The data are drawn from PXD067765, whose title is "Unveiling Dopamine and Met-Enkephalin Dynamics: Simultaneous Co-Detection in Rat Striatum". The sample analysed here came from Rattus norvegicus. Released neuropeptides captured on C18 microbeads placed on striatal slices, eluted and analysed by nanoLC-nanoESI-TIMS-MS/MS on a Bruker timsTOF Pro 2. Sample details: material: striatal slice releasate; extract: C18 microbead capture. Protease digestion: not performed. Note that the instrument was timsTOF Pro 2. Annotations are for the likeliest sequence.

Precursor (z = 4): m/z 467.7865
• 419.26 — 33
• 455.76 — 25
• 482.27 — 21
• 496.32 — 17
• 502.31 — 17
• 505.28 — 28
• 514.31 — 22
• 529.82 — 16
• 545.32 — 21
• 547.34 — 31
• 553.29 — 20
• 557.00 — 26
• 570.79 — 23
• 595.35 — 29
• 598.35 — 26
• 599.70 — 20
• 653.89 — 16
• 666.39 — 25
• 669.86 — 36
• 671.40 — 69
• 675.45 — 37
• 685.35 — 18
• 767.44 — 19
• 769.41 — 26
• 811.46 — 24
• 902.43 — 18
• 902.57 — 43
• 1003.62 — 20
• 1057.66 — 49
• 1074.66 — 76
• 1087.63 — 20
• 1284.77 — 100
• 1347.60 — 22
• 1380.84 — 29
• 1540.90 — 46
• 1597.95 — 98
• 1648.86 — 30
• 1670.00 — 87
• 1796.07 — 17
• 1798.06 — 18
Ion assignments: 419.26 = y4, 502.31 = y10 2+, 547.34 = y5, 557.00 = y18 3+, 599.70 = y19 3+, 671.40 = y14 2+, 675.45 = y6, 902.57 = y9, 1003.62 = y10, 1057.66 = y11-NH3, 1074.66 = y11, 1284.77 = y13, 1597.95 = y17
Putative IDs:
  AKAAGKGPLATGGIKKSGKK: high, 99%
Theoretical neutral mass: 1867.1367 Da | Matched intensity: 47% | Bond coverage: 11 of 19 | Observed mass: 1867.117 Da | Order not fixed by the main ion series: A4-K6, P8-L9, G12-I14, S17-K20